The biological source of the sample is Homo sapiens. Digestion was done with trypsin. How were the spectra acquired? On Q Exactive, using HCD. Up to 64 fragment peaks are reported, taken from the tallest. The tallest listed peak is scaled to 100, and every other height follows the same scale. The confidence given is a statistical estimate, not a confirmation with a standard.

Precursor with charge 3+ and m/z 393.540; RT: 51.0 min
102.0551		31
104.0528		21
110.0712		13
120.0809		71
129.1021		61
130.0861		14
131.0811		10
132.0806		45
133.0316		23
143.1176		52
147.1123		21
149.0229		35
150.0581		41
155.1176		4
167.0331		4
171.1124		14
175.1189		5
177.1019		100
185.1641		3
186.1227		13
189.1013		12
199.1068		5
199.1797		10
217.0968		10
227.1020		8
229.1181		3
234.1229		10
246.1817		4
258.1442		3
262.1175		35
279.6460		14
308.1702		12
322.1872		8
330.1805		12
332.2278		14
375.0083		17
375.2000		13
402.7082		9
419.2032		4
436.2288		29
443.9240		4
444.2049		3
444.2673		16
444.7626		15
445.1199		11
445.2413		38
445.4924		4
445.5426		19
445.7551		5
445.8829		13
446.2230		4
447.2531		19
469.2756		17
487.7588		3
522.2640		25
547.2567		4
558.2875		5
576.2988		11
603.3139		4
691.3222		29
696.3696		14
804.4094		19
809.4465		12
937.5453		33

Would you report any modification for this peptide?
Yes, it bears carbamidomethylation on the N-terminus.

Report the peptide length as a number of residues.
Number of residues: 10.

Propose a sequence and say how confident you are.
[Carbamidomethyl]-FGLLDEDGKK (prob. 0.85)

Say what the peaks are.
[(102.0551, "imm. E"), (120.0809, "imm. F"), (129.1021, "y1-H2O"), (130.0861, "y1-NH3"), (147.1123, "y1"), (177.1019, "a1"), (234.1229, "a2"), (262.1175, "b2"), (279.6460, "y5-H2O++"), (332.2278, "y3"), (375.2000, "b3"), (402.7082, "y7++"), (447.2531, "y4"), (487.7588, "y9++"), (558.2875, "y5-H2O"), (576.2988, "y5"), (603.3139, "b5"), (691.3222, "y6"), (804.4094, "y7")]

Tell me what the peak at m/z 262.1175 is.
mz=262.1175; ion=b2; description=the first 2 residues (FG), charge 1+

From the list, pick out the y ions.
y1, y3, y4, y5, y6, y7 and y9.

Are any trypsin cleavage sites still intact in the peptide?
The enzyme failed to cut after K9, giving a count of 1.